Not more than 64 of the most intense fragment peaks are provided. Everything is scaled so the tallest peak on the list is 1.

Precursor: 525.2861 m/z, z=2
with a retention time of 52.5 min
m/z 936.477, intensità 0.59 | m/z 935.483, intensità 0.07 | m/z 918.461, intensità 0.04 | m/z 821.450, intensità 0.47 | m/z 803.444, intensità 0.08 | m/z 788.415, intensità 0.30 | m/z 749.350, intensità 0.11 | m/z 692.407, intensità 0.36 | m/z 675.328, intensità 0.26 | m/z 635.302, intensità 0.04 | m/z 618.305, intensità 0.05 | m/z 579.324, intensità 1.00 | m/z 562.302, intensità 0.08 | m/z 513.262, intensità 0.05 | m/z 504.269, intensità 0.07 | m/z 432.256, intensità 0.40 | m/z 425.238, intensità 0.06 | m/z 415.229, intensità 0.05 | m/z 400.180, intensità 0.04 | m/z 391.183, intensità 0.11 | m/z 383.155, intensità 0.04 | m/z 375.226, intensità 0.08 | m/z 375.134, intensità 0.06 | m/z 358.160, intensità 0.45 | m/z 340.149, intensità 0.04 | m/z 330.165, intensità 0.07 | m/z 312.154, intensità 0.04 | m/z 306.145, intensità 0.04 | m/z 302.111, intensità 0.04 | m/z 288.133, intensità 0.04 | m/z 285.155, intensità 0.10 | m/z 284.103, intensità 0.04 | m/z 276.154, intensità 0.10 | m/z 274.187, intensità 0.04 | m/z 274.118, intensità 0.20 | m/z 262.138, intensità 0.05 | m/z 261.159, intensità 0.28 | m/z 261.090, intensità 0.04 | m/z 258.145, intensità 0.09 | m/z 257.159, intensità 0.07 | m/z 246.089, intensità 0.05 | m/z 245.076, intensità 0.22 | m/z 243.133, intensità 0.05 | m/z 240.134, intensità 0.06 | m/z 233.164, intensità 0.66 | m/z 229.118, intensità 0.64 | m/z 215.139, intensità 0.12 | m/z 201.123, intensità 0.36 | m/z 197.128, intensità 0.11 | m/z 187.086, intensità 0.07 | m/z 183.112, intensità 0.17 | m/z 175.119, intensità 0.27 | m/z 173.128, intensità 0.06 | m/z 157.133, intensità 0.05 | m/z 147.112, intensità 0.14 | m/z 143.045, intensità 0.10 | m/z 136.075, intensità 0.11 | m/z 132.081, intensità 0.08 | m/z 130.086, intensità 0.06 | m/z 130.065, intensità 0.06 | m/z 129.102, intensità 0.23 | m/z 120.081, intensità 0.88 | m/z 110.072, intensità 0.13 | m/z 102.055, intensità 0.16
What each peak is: 175.119 is y1, 274.187 is y2, 432.256 is y4, 579.324 is y5, 692.407 is y6, 821.450 is y7, 936.477 is y8, 229.118 is b2, 358.160 is b3, 675.328 is b6, 257.159 is y2-NH3, 415.229 is y4-NH3, 562.302 is y5-NH3, 803.444 is y7-H2O, 918.461 is y8-H2O, 340.149 is b3-H2O, 201.123 is a2, 330.165 is a3, 215.139 is internal EI-CO, 233.164 is internal IF-CO, 240.134 is internal GTV-H2O, 243.133 is internal EI, 245.076 is internal DE, 258.145 is internal GTV, 261.159 is internal IF, 288.133 is internal FGT-H2O, 306.145 is internal FGT, 102.055 is immonium E, 120.081 is immonium F
Match: IDEIFGTVR (high)
Precursor error: +2.2 ppm; Intensity explained: 72%; Bond coverage: 8 of 8; Protein match: H/ACA ribonucleoprotein complex subunit 1 (Gar1, Q7KVQ0); Residues: 110-118

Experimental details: The biological source of the sample is Drosophila melanogaster. Proteins were subjected to digestion with trypsin. Fragment spectra were generated by HCD and measured on Q Exactive.